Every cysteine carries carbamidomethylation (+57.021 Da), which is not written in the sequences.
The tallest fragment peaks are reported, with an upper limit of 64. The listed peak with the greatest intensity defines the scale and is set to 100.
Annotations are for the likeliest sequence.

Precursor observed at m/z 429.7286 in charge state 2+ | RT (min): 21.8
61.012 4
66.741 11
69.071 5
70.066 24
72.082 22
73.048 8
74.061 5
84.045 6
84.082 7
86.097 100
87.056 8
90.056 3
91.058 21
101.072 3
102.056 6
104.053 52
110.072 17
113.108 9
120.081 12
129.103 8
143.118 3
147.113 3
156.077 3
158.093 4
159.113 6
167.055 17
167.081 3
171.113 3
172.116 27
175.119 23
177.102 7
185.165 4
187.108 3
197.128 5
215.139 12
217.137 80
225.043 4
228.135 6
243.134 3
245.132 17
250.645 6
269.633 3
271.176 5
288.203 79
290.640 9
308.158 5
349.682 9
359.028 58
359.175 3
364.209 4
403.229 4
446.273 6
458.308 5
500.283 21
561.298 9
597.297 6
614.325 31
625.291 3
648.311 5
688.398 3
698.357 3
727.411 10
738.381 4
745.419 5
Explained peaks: 70.066 is imm. P, 86.097 is imm. L/I, 87.056 is imm. N, 104.053 is imm. M, 158.093 is y1-NH3, 175.119 is y1, 217.137 is a2, 228.135 is internal LN, 245.132 is b2, 250.645 is y4²⁺, 271.176 is y2-NH3, 288.203 is y2, 359.175 is b3, 364.209 is y6²⁺, 403.229 is y3, 500.283 is y4, 597.297 is y5-NH3, 614.325 is y5, 727.411 is y6
Call: MLNPDIR (0.99)
Error: -0.3 ppm | Intensity explained: 56% | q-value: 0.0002 | Source protein: Inosine-5'-monophosphate dehydrogenase (guaB, Q1D5W4) | Taxon: Myxococcus xanthus | Residues the ladder does not order: none

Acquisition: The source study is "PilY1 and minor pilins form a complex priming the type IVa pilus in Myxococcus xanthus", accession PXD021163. The sample was prepared from Myxococcus xanthus DK 1622. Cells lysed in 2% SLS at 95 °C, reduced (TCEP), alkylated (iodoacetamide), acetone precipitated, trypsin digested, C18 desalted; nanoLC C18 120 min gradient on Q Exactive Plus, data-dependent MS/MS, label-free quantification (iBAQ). Sample conditions: strain: DK1622 derivative. Enzyme used for proteolysis: trypsin.